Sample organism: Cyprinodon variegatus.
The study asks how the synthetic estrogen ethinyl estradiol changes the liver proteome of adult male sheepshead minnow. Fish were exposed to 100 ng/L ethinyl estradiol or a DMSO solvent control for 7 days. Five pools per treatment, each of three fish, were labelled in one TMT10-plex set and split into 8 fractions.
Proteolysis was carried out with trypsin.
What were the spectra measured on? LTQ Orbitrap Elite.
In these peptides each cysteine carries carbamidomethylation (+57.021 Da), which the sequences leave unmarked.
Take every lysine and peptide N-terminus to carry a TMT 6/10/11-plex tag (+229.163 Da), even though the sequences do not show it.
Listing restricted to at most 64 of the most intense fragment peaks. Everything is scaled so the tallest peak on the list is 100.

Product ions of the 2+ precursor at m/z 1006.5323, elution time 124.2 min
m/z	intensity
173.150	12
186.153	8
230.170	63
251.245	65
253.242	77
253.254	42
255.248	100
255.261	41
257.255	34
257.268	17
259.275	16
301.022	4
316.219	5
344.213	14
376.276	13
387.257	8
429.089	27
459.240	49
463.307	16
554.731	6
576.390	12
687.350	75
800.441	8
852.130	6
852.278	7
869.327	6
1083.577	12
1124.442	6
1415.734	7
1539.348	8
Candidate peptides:
- NDLDIEGGEYTLSK: confident
Mods: only the fixed ones
Formula: C82[13C]8H144N18[15N]2O31
Theoretical neutral mass: 2011.0515 Da
Precursor error: -0.7 ppm
Intensity explained: 35%
Bond coverage: 8 of 13
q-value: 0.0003
Protein match: C3/C5 convertase (A0A3Q2CA44)
Protein positions: 30-43
Protein's organism: Cyprinodon variegatus
Precursor neutral mass: 2011.050 Da
Order taken from the database: L3-D4, G7-T11
Peak labels: b4 (687.35), intact tag (230.17), b2 (459.24), y2 (463.31), b1 (344.21), y1 (376.28), y8 (1083.58), y3 (576.39), b5 (800.44), a1 (316.22)